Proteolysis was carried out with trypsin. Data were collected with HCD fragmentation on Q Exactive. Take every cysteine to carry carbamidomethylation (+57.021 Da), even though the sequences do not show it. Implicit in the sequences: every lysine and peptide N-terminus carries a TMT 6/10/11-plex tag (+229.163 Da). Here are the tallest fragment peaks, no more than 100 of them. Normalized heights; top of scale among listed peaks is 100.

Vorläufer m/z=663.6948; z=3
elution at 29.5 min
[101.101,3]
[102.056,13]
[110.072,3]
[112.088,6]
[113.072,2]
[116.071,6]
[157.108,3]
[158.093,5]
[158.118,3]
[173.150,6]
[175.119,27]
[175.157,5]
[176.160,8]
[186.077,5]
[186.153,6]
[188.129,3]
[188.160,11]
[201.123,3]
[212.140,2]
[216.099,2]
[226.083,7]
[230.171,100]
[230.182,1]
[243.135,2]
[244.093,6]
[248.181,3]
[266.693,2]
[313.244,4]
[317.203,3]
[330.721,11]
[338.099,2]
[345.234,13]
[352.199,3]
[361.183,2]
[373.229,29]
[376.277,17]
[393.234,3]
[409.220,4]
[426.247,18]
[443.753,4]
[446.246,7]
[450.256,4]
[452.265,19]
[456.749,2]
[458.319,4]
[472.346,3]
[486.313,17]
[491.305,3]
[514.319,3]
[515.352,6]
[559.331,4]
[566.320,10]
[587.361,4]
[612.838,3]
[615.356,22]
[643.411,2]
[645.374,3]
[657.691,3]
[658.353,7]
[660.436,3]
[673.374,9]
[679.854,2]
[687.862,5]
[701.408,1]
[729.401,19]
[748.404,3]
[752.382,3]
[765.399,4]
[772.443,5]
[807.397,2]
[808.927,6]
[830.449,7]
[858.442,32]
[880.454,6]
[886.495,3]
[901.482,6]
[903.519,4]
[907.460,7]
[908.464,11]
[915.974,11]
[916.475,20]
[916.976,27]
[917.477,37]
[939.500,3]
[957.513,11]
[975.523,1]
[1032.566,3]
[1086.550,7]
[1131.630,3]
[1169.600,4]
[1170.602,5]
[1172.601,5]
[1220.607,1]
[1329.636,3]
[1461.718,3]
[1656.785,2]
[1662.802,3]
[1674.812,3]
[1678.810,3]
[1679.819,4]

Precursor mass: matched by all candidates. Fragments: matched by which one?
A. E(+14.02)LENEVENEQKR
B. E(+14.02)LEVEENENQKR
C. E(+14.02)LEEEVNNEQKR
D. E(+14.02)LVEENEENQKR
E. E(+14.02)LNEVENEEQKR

Choice A (E(+14.02)LENEVENEQKR). Number of matched b and y ions: 20 for A, 14 for B, 14 for C, 14 for D and 12 for E.

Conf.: 90%
Peak identities:
y1	175.119
y2^2+	266.693
y3	660.436
y3^2+	330.721
y5	903.519
y5^2+	452.265
y6	1032.566
y7	1131.630
y7^2+	566.320
y9^2+	687.862
y10^2+	752.382
y11^2+	808.927
b1	373.229
b2	486.313
b3	615.356
b4	729.401
b5	858.442
b6	957.513
b7	1086.550
b9	1329.636
y1-H2O	157.108
y1-NH3	158.093
y2-NH3	515.352
y3-NH3	643.411
y5-NH3	886.495
y5-NH3^2+	443.753
b6-H2O	939.500
a1	345.234
a2	458.319
a3	587.361
a4	701.408
a5	830.449
prec-H2O^3+	657.691
immonium E	102.056
immonium R-NH3	112.088
tag ion	230.171